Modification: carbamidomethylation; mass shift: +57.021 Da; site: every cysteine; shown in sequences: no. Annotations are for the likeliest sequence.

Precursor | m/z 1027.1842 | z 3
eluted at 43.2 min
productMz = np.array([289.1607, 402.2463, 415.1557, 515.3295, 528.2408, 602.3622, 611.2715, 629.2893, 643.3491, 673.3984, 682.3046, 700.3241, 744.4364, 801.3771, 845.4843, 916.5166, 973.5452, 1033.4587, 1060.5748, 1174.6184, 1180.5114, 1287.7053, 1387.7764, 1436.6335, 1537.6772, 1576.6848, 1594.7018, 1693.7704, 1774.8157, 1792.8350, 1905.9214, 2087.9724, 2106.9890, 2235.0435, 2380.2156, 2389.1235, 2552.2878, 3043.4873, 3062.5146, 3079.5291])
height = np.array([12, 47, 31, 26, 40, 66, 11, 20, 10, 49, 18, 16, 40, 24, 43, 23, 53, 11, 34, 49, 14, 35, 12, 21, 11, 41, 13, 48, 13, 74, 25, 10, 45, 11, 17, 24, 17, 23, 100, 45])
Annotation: 289.1607 [y2], 402.2463 [y3], 415.1557 [b4], 515.3295 [y4], 528.2408 [b5], 602.3622 [y5], 611.2715 [b6-H2O], 629.2893 [b6], 673.3984 [y6], 700.3241 [b7], 744.4364 [y7], 801.3771 [b8], 845.4843 [y8], 916.5166 [y9], 973.5452 [y10], 1033.4587 [b10-H2O], 1060.5748 [y11], 1174.6184 [y12], 1180.5114 [b11], 1287.7053 [y13], 1436.6335 [b14], 1537.6772 [b15], 1576.6848 [b16-H2O], 1594.7018 [b16], 1693.7704 [b17], 1774.8157 [b18-H2O], 1792.8350 [b18], 1905.9214 [b19], 2106.9890 [b21], 2235.0435 [b23], 2380.2156 [y24], 2389.1235 [b25-H2O], 2552.2878 [y26], 3079.5291 [precursor]
Peptide: NDGQITATSYEANATGVVLNSGATAASILNR
Conf.: very high
Modified residues: none
Formula: C128H211N39O49
Precursor error: +2.9 ppm
Intensity explained: 86%
Backbone bonds with an ion: 22 of 30
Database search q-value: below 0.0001
Source protein: Autotransporter protein (CCNA_00290, A0A0H3C5K7)
Neutral mass: 3078.531 Da
Residues whose order the peaks leave open: N1-Q4, S9-E11, A12-A14, N30-R31

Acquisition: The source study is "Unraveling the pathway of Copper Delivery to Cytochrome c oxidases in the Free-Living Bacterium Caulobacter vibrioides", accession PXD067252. Sample species: Caulobacter vibrioides NA1000. The sample: strain: NA1000; material: whole cells. The protein sample was treated with trypsin for digestion. Instrument for these spectra: timsTOF Pro.